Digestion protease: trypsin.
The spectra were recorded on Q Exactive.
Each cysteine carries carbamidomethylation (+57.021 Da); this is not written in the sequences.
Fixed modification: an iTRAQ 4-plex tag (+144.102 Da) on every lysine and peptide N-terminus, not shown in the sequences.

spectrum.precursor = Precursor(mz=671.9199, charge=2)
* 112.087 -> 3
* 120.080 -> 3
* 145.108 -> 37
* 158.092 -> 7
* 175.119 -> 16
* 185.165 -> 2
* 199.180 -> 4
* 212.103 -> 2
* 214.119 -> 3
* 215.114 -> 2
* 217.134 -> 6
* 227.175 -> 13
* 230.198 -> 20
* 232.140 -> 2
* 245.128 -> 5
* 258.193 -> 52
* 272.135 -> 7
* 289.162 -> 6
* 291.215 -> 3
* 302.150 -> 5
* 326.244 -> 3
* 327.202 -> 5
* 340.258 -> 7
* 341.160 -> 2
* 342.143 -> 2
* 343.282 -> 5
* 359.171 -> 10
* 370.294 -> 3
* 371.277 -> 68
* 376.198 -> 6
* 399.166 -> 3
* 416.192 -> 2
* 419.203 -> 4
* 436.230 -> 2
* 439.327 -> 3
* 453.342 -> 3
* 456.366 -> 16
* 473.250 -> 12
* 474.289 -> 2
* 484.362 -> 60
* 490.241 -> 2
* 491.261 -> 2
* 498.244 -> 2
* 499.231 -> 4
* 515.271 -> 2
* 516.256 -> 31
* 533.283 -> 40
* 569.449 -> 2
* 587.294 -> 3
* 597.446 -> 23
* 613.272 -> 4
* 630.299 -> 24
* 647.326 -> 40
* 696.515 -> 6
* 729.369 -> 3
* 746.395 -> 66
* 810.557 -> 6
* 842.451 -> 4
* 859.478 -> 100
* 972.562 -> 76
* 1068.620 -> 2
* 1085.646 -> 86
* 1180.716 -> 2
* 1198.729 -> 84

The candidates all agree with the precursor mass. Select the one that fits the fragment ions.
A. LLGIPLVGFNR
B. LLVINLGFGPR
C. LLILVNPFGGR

Best fit: C
Matched b and y fragment ions: 7 for A, 7 for B and 16 for C.

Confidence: 0.99
Matched peaks: [(859.478, "y8"), (1085.646, "y10"), (972.562, "y9"), (371.277, "b2"), (746.395, "y7"), (484.362, "b3"), (258.193, "b1"), (533.283, "y5"), (647.326, "y6"), (145.108, "cleaved tag"), (516.256, "y5-NH3"), (630.299, "y6-NH3"), (597.446, "b4"), (230.198, "a1"), (456.366, "a3"), (175.119, "y1"), (227.175, "int. LI"), (359.171, "int. NPF"), (340.258, "int. LIL"), (158.092, "y1-NH3"), (272.135, "y3-NH3"), (810.557, "b6"), (217.134, "int. PF-CO"), (289.162, "y3"), (696.515, "b5"), (327.202, "int. LVN"), (302.150, "int. PFG"), (245.128, "int. PF"), (343.282, "a2"), (842.451, "y8-NH3"), (419.203, "y4-NH3"), (199.180, "int. LI-CO"), (120.080, "Imm-F"), (439.327, "int. LILV"), (326.244, "int. ILV"), (112.087, "Imm-R-NH3"), (729.369, "y7-NH3"), (214.119, "int. VN"), (569.449, "a4"), (232.140, "y2"), (416.192, "int. NPFG"), (215.114, "y2-NH3"), (212.103, "int. NP"), (1068.620, "y10-NH3"), (436.230, "y4")]